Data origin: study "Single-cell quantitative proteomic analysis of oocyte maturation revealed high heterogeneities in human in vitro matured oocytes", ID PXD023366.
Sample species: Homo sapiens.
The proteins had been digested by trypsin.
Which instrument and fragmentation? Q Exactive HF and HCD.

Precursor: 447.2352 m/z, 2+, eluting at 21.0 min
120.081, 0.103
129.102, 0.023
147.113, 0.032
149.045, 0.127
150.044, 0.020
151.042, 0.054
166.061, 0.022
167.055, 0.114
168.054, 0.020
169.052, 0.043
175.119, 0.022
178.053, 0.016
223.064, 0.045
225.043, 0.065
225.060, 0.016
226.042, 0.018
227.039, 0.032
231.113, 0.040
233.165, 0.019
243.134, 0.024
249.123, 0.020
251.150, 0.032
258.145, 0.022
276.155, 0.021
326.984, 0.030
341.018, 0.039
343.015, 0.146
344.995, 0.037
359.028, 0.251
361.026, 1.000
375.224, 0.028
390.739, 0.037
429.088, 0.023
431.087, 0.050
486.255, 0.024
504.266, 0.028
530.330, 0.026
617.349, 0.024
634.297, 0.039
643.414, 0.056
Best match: EFLEVEK (0.90)
Monoisotopic mass: 892.4542 Da | Error: +1.8 ppm | Bond coverage: 5 of 6 | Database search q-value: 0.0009 | Neutral mass: 892.456 Da | Stretches of unproven order: E1-F2
Labelled peaks: 147.11 y_1, 276.16 y_2, 375.22 y_3, 504.27 y_4, 617.35 y_5, 129.10 y_1-H2O, 258.15 y_2-H2O, 486.26 y_4-H2O, 249.12 a_2, 120.08 Imm-F